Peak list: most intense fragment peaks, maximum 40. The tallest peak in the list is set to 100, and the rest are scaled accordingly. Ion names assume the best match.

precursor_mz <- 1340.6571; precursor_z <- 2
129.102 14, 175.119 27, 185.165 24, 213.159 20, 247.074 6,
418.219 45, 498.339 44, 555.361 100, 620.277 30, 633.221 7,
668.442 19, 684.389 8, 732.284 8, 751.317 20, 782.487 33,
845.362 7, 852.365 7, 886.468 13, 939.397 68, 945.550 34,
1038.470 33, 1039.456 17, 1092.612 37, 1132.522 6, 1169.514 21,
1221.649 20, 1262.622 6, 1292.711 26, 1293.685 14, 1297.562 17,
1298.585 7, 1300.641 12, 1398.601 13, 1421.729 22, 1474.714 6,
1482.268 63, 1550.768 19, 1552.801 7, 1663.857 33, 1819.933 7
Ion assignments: 175.119 y1, 185.165 internal VL-CO, 213.159 internal VL, 247.074 internal DM, 498.339 y4, 555.361 y5, 668.442 y6, 732.284 b6, 782.487 y7, 945.550 y8, 1092.612 y9, 1221.649 y10, 1292.711 y11, 1421.729 y12, 1550.768 y13, 1663.857 y14, 1819.933 y16
Possible identities:
#1 [Acetyl]-DKDMAEEGVLEEAEFYNIGPLIR: 0.90
PTMs: acetylation on the N-terminus; Calculated mass: 2679.2738 Da; Precursor mass error: +9.6 ppm; Intensity explained: 52%; Bond coverage: 14 of 22; Protein: BTB/POZ domain-containing protein KCTD17 (KCTD17, Q8N5Z5); Position in protein: 93-115; Protein's organism: Homo sapiens

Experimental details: Derived from Homo sapiens. Precursor fragmentation: HCD.